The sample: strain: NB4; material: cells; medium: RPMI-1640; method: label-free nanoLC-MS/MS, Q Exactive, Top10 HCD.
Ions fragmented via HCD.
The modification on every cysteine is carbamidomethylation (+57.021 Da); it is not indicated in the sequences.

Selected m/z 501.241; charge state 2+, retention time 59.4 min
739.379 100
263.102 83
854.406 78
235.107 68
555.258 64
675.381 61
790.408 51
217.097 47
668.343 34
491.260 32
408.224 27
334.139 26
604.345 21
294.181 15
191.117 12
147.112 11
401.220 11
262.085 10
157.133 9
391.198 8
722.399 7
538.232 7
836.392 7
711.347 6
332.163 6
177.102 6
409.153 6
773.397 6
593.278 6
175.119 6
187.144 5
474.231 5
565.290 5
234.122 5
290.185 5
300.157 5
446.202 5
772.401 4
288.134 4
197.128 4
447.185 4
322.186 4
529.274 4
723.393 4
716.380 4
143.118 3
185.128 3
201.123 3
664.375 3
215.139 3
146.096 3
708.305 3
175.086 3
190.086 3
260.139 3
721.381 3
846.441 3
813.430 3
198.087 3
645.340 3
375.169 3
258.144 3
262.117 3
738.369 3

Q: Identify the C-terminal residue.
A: K = lysine.

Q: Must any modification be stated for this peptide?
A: Yes, the peptide has oxidation on M5.

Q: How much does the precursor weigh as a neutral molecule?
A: It comes to 1000.467 Da, via (m/z − 1.00728) × 2.

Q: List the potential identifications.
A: FDAIM(+15.99)NFK
Est. probability: 99%

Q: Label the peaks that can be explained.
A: y1 = 147.112 | y2 = 294.181 | y3 = 408.224 | y4 = 555.258 | y5 = 668.343 | y6 = 739.379 | y7 = 854.406 | b2 = 263.102 | b3 = 334.139 | b6 = 708.305 | y3-NH3 = 391.198 | y4-CH4SO = 491.260 | y4-NH3 = 538.232 | y5-CH4SO = 604.345 | y6-CH4SO = 675.381 | y7-CH4SO = 790.408 | y7-H2O = 836.392 | a2 = 235.107 | int(AI-CO) = 157.133 | int(AI) = 185.128 | int(NF-CO) = 234.122 | int(M(+15.99)N) = 262.085 | int(NF) = 262.117 | int(DAI) = 300.157 | int(AIM(+15.99)) = 332.163 | int(IM(+15.99)N) = 375.169 | int(M(+15.99)NF) = 409.153

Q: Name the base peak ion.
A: The annotation at m/z 739.379 is y6, which stands for the last 6 residues (AIMNFK), charge 1+.

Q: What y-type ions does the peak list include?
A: y1, y2, y3, y4, y5, y6 and y7.

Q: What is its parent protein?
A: Elongation factor 2 (EEF2, P13639), residues 301 to 308.

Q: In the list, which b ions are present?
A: b2, b3 and b6.